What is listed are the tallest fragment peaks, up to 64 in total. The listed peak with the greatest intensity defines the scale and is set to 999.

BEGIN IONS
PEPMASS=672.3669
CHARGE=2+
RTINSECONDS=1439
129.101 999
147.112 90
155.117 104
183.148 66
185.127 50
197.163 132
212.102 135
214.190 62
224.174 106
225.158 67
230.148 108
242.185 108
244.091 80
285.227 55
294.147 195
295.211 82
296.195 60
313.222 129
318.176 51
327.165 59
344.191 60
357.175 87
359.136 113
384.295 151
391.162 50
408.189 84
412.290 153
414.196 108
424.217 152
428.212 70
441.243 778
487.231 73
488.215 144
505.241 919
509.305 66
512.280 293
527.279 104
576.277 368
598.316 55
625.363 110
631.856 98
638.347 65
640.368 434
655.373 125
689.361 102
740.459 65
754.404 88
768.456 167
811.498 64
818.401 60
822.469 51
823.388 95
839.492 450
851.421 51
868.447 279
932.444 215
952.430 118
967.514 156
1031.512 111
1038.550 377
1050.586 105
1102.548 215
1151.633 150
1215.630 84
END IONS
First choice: KLAVNEIAPNM[Oxidation]K
Match probability: 99%
Lower-ranked matches: none found
PTMs: oxidation on M11
Molecular formula: C58H102N16O18S
Precursor error: -6.4 ppm
Protein match: Carbamoyltransferase (Fjoh_3910, A5FCZ2)
Taxon: Flavobacterium johnsoniae
Neutral mass: 1342.719 Da
Residues whose order the peaks leave open: none
Assignments: y1 147.112; y2 294.147; y3 408.189; y4 505.241; y5 576.277; y6 689.361; y7 818.401; y8 932.444; y9 1031.512; y10 1102.548; y11 1215.630; b2 242.185; b3 313.222; b4 412.290; b6 655.373; b7 768.456; b8 839.492; b10 1050.586; y1-H2O 129.101; y2-CH4SO 230.148; y3-CH4SO 344.191; y3-NH3 391.162; y4-CH4SO 441.243; y4-H2O 487.231; y4-NH3 488.215; y5-CH4SO 512.280; y6-CH4SO 625.363; y7-CH4SO 754.404; y8-CH4SO 868.447; y9-CH4SO 967.514; y10-CH4SO 1038.550; y11-CH4SO 1151.633; b2-H2O 224.174; b2-NH3 225.158; b3-H2O 295.211; b3-NH3 296.195; b5-NH3 509.305; b6-NH3 638.347; b8-NH3 822.469; a2 214.190; a3 285.227; a4 384.295; a7 740.459; a8 811.498; prec-CH4SO²⁺ 640.368; internal LA 185.127; internal PN 212.102; internal NE 244.091; internal NEI 357.175; internal PNM[Oxidation] 359.136; internal AVNE 414.196; internal NEIA 428.212

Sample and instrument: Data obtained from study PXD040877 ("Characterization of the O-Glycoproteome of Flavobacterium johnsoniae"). The sample was prepared from Flavobacterium johnsoniae UW101. Experimental condition: strain: UW101; material: soluble fraction; extract: SDS-PAGE gel bands, trypsin digest. Proteins were subjected to digestion with trypsin. Instrument of acquisition: Orbitrap Fusion Lumos.